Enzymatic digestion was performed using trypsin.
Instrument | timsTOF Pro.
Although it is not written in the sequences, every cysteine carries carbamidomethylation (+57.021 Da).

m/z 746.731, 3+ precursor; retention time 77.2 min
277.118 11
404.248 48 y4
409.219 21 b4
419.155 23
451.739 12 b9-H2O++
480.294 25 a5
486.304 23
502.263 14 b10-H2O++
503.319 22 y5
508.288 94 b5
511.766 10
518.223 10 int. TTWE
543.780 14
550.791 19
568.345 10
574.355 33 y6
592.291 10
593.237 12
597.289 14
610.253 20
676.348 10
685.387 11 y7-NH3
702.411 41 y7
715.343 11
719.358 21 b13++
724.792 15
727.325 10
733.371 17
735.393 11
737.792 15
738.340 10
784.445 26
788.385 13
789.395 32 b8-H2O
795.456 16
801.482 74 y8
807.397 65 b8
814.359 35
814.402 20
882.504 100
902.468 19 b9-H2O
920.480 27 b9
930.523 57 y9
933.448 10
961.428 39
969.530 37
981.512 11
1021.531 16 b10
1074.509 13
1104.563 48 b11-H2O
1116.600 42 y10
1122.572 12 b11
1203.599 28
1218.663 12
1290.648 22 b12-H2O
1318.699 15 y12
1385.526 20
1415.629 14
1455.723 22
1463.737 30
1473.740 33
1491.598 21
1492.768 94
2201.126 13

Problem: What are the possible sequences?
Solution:
- HSIAVPDSITTWEVQAVGISK | 99%

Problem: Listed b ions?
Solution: b4, b5, b8, b9, b10, b11 and b13.